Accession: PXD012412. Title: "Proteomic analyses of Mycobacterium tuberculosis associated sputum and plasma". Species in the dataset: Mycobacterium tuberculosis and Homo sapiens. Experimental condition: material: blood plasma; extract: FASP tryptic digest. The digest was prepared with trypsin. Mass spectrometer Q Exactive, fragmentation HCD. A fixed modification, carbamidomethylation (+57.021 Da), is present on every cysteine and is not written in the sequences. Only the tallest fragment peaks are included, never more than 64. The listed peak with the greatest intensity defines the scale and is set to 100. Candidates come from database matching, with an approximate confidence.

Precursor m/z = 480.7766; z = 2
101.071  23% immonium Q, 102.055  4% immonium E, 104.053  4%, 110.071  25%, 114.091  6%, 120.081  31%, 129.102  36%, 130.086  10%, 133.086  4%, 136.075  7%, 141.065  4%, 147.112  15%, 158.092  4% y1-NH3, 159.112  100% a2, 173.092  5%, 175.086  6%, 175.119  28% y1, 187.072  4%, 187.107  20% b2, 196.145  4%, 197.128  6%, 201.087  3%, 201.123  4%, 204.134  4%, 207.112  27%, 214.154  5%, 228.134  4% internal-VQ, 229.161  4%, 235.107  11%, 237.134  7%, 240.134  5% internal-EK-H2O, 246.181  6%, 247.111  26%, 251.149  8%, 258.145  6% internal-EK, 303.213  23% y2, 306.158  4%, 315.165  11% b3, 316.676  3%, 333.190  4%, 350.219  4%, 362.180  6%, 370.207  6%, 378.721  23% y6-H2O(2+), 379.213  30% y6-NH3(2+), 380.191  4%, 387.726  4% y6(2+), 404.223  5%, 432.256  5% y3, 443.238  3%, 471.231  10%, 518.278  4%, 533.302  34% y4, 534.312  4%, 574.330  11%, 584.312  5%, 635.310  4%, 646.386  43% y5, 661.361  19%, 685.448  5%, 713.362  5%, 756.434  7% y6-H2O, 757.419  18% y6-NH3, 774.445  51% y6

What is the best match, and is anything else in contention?
#1 SVQLTEKR (very strong)

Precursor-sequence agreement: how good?
Against the calculated m/z of 480.7773, the error is -1.4 ppm.

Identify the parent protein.
Complement C3 (C3, P01024, Homo sapiens), residues 672 to 679.